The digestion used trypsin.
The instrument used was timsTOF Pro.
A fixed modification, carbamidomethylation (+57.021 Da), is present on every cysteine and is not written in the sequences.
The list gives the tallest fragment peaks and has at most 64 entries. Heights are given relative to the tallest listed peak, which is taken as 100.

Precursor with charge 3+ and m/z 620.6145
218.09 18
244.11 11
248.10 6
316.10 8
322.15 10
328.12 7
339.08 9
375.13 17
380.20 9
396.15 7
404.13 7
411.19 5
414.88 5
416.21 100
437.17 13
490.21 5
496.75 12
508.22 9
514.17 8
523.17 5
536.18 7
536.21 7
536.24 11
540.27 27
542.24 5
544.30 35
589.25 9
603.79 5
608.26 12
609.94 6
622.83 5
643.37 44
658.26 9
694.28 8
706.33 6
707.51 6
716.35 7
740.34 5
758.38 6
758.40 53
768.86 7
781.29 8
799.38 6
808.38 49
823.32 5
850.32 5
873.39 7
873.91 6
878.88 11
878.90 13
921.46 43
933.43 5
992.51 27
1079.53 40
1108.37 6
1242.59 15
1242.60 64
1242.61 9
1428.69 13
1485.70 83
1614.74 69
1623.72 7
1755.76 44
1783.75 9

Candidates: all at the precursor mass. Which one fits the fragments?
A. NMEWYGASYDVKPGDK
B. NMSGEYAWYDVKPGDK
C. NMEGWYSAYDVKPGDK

The answer is C, NMEGWYSAYDVKPGDK. Looking at matched b and y ions, we get 12 for A, 7 for B and 16 for C.

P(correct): 0.99
Assigned peaks: y(4) (416.21) | y(13) (1485.70) | y(14) (1614.74) | y(11) (1242.60) | y(7) (758.40) | y(6) (643.37) | y(8) (921.46) | y(10) (1079.53) | y(5) (544.30) | y(9) (992.51) | y(10)++ (540.27) | a(2) (218.09) | b(3) (375.13) | y(12) (1428.69) | internal SAYD (437.17) | y(9)++ (496.75) | internal GW (244.11) | b(6) (781.29) | internal EGWY (536.21) | y(15)++ (873.39) | y(12)-NH3++ (706.33) | b(7)-H2O (850.32)